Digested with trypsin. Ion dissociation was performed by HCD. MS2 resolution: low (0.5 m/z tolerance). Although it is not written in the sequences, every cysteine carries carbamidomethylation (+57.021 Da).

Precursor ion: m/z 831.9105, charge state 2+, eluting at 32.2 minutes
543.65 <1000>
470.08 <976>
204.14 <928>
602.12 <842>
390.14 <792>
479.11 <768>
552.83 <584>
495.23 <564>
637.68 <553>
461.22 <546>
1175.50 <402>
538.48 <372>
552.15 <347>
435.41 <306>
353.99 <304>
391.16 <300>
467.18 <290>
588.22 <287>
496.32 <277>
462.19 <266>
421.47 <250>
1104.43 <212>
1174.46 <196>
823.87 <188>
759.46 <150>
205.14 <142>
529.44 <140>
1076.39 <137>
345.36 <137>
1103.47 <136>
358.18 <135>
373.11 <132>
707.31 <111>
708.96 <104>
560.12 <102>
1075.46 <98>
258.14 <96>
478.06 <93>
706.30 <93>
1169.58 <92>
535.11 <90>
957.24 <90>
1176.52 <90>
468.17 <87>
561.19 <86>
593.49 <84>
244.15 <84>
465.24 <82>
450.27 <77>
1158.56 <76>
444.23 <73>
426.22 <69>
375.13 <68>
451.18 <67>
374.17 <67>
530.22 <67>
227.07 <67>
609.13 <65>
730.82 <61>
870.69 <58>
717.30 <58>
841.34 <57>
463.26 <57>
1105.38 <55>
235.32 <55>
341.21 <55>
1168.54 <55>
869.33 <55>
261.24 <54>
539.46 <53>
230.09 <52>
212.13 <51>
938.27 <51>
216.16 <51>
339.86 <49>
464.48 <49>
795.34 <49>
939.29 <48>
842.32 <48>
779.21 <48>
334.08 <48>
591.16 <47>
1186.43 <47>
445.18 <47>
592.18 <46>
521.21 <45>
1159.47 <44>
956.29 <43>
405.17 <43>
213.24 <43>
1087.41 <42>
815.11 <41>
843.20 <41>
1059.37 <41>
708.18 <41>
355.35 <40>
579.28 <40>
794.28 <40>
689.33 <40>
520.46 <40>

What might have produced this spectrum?
- RSNHPNYSFVAWGK, high, 99%

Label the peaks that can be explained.
* 204.14 = y2
* 390.14 = y3
* 479.11 = y8^2+ or b8^2+
* 495.23 = b4
* 461.22 = y4
* 552.15 = b9^2+
* 435.41 = b7^2+
* 391.16 = y3 isotope
* 467.18 = a4
* 1103.47 = b9
* 358.18 = b3
* 373.11 = y3-17
* 707.31 = y6
* 560.12 = y5
* 1075.46 = a9
* 478.06 = b4-17
* 706.30 = b6
* 957.24 = y8
* 244.15 = b2
* 444.23 = y4-17
* 227.07 = b2-17
* 341.21 = b3-17
* 1168.54 = y10
* 869.33 = b7
* 216.16 = a2
* 956.29 = b8
* 708.18 = y6 isotope
* 794.28 = y7

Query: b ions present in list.
b2, b3, b4, b6, b7, b8 and b9.

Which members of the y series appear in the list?
y2, y3, y4, y5, y6, y7, y8 and y10.

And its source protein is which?
SPbeta prophage-derived aminoglycoside N(3')-acetyltransferase-like protein YokD (yokD, O32003), residues 126 to 139.

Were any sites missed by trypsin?
Missed cleavages: 1; C-terminal to R1.